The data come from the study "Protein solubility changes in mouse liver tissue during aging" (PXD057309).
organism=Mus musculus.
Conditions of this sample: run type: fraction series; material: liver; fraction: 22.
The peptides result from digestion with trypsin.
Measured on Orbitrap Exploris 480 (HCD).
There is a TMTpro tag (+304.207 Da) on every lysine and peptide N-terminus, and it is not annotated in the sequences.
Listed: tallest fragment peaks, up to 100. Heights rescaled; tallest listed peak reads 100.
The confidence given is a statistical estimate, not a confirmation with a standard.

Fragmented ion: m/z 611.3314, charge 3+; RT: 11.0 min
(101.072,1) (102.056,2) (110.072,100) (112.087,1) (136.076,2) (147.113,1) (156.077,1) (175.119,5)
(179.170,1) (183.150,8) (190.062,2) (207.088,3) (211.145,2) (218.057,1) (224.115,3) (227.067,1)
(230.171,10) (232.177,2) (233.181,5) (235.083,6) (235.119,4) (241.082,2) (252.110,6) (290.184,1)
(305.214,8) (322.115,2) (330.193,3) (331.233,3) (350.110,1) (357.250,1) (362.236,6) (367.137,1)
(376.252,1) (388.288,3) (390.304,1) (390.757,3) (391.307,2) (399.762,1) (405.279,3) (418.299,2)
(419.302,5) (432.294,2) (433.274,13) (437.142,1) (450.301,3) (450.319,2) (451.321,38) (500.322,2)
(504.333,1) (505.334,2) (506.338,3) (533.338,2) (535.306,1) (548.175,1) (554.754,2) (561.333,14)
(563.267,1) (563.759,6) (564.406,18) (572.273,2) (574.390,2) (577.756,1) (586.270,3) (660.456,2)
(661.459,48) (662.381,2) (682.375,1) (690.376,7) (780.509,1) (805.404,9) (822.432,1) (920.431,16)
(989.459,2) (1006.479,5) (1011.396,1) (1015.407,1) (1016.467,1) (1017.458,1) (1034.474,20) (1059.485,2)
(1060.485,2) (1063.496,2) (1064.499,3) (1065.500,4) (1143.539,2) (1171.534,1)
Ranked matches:
1. GAQEDDNHPLK (very high, 99%)
Calculated mass: 1830.9721 Da
Bond coverage: 10 of 10
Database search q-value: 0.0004
Protein: Cytochrome P450 2C54 (Cyp2c54, Q6XVG2)
Residues: 271-281
Residues whose order the peaks leave open: none
Explained peaks: immonium Q = 101.072, immonium E = 102.056, immonium H = 110.072, internal-PL-CO = 183.150, internal-PL = 211.145, internal-NH-CO = 224.115, internal-HP = 235.119, internal-NH = 252.110, tag ion = 305.214, y3^2+ = 331.233, b1 = 362.236, internal-DNH = 367.137, y4^2+ = 399.762, a2 = 405.279, b2 = 433.274, y1 = 451.321, a3 = 533.338, b3 = 561.333, y2 = 564.406, b8-NH3^2+ = 577.756, b8^2+ = 586.270, y3 = 661.459, a4 = 662.381, b4 = 690.376, y4-H2O = 780.509, b5 = 805.404, b6 = 920.431, a7 = 1006.479, b7-H2O = 1016.467, b7 = 1034.474, a8 = 1143.539, b8 = 1171.534